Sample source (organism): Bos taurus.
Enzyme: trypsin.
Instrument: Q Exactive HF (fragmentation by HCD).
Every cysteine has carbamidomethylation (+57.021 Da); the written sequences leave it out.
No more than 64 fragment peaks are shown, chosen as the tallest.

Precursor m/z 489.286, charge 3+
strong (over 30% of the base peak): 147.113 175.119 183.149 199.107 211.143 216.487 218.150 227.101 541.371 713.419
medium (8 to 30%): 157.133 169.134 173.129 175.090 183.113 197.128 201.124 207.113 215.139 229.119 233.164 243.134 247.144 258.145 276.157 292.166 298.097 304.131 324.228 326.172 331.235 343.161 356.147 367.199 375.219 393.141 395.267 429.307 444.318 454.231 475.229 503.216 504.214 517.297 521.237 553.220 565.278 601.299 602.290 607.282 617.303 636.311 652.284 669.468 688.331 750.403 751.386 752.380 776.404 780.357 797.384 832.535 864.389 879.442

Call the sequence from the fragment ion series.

Neutral precursor mass: 1464.836 Da, from m/z 489.286 at charge 3+.

Start at 19.018 (water plus a proton) and follow the y series from the C-terminus:
y1 147.113: +128.095 = K
y2 218.150: +71.037 = A
y3 331.235: +113.085 = L/I
y4 444.318: +113.083 = L/I
y5 541.371: +97.053 = P
y6 669.468: +128.097 = K
y7 832.535: +163.067 = Y
From: last y ion; to: whole peptide (MH+); difference: 633.31 = a gap (residues unknown)

Stepping through the b ions from the N-terminus, beginning from a proton (1.007):
b2 292.166: +291.159 = a gap consistent with K + Y
b4 521.237: +229.071 = a gap consistent with D + N
b6 797.384: +276.147 = a gap consistent with L/I + Y

Joining the ladders at b 521.237 and y 832.535: 113.08 = L/I

That gives [291.159][229.071]LYKPLLAK; these steps do not settle the rest. Mass does not tell L from I, so L stands for either.

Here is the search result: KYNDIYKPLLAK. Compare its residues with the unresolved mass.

Gap 291.159 -> KY (291.158)
Gap 229.071 -> ND (229.070)
Total: 1464.834 Da calculated, 1464.836 Da from the precursor.

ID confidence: 99%
Fragment matches: y5 541.371; y1 147.113; y2 218.150; internal PLL 324.228; b4 521.237; y2-17 201.124; b4-17 504.214; y3 331.235; y6 669.468; b2 292.166; internal YND 393.141; b6 797.384; internal PLLA 395.267; y7 832.535; y4 444.318; internal NDI 343.161; b6-17 780.357